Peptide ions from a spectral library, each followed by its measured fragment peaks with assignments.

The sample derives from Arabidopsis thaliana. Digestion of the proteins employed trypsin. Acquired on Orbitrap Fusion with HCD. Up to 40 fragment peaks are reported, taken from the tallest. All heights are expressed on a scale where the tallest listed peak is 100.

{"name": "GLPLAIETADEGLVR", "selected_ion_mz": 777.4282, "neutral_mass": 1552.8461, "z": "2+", "mz": [143.1178, 157.1336, 175.1186, 181.6289, 183.1490, 185.1281, 211.1438, 228.1703, 268.1655, 282.1814, 339.2029, 353.2547, 367.2712, 381.2498, 395.2657, 424.2913, 444.2931, 452.2863, 524.3068, 537.3771, 538.3781, 573.3347, 683.8731, 688.3604, 692.3732, 692.8777, 759.3980, 860.4459, 861.4496, 971.4772, 972.4814, 989.4875, 990.4905, 1102.5703, 1103.5736, 1156.5831, 1173.6056, 1174.6108, 1287.6937, 1384.7440], "intensity": [10, 5, 16, 10, 65, 6, 55, 7, 26, 75, 18, 6, 13, 5, 16, 22, 15, 26, 6, 5, 5, 30, 9, 15, 6, 40, 18, 44, 50, 9, 13, 61, 96, 47, 100, 5, 42, 97, 25, 15], "ion": ["a2", "", "y1", "", "", "", "", "", "b3", "PLA internal", "", "a4", "", "b4", "LPLA internal", "a5", "y4", "b5", "PLAIE internal", "", "", "y5", "", "y6", "y13^2", "", "y7", "y8", "", "y9-H2O", "", "y9", "", "y10", "", "y11-NH3", "y11", "", "", ""]}
Est. probability: 0.99

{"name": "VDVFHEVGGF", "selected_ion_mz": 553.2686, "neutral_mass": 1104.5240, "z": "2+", "mz": [83.4550, 85.6923, 86.0974, 93.1574, 106.1028, 110.0724, 120.0822, 129.1034, 162.7529, 166.0886, 168.5914, 169.0993, 177.1039, 181.6255, 183.1142, 187.1095, 215.1054, 223.1102, 249.1017, 267.1134, 280.1344, 285.1386, 390.7108, 414.1795, 513.2478, 570.3139, 598.3024, 612.3231, 613.2159, 628.2848, 727.3539, 775.3015, 792.3665, 826.4158, 841.3981, 940.4655, 1006.4736], "intensity": [11, 10, 39, 9, 8, 19, 100, 10, 11, 95, 11, 18, 23, 57, 13, 18, 32, 24, 13, 20, 16, 18, 12, 16, 24, 14, 16, 14, 10, 30, 59, 12, 14, 21, 14, 20, 24], "ion": ["", "", "", "", "", "imm. H", "imm. F", "", "", "y1", "", "", "", "", "", "a2", "b2", "y2", "HE-H2O internal", "HE internal", "y3", "FH internal", "", "FHE internal", "VFHE internal", "a5", "b5", "", "", "", "b6", "", "y7", "b7", "", "b9", "y9"]}
Est. probability: 0.99

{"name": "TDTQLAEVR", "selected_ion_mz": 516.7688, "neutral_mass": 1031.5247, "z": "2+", "mz": [84.0442, 101.0707, 119.0813, 129.0657, 145.0968, 147.1126, 171.0763, 175.1188, 181.0607, 189.0867, 195.0763, 198.0872, 212.1029, 217.0818, 225.0983, 226.0820, 230.1134, 257.1604, 274.1876, 300.1191, 317.1455, 318.1299, 349.2030, 369.6924, 395.7083, 399.7279, 403.2297, 428.1775, 457.2403, 474.2666, 499.2499, 507.7583, 578.3277, 587.3502, 693.3538, 698.3816, 715.4075, 790.4064, 816.4550, 931.4813], "intensity": [12, 11, 9, 8, 5, 6, 18, 15, 7, 24, 4, 6, 7, 46, 5, 6, 24, 5, 40, 8, 9, 7, 8, 10, 12, 7, 17, 8, 10, 77, 6, 10, 6, 100, 6, 17, 40, 20, 48, 8], "ion": ["imm. E-H2O", "imm. Q", "", "", "", "", "", "y1", "", "a2", "", "", "TQ-H2O internal", "b2", "", "", "TQ internal", "y2-NH3", "y2", "b3-H2O", "", "b3", "y6-H2O^2", "", "", "y7-H2O^2", "y3", "b4-H2O", "y4-NH3", "y4", "", "", "", "y5", "", "y6-NH3", "y6", "", "y7", "y8"]}
Est. probability: 0.99

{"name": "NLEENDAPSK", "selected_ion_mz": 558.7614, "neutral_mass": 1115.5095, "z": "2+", "mz": [84.0817, 86.0974, 88.0403, 102.0561, 120.0822, 129.1039, 130.0879, 147.1147, 155.1199, 183.1156, 200.1200, 200.1423, 211.1108, 228.1378, 234.1481, 258.1484, 313.1930, 331.2031, 347.6906, 357.1823, 402.2418, 421.2270, 423.2297, 470.1608, 506.7422, 517.2697, 549.7971, 550.2907, 631.3146, 666.3795, 694.3746, 742.3487, 760.3598, 813.4485, 841.4478, 871.3942, 889.4051, 942.4930, 970.4902, 1012.4783], "intensity": [11, 21, 17, 11, 10, 17, 13, 22, 11, 15, 5, 100, 6, 25, 6, 9, 6, 64, 8, 10, 22, 6, 6, 6, 7, 6, 9, 8, 12, 6, 25, 9, 35, 9, 13, 15, 62, 11, 19, 15], "ion": ["imm. K-NH3", "imm. L/I", "imm. D", "imm. E", "", "y1-H2O", "y1-NH3", "y1", "", "", "", "a2", "b2-NH3", "b2", "y2", "", "y3-H2O", "y3", "", "b3", "y4", "", "", "", "", "y5", "", "", "y6", "", "", "y7-H2O", "y7", "", "", "y8-H2O", "y8", "", "", ""]}
Est. probability: 0.99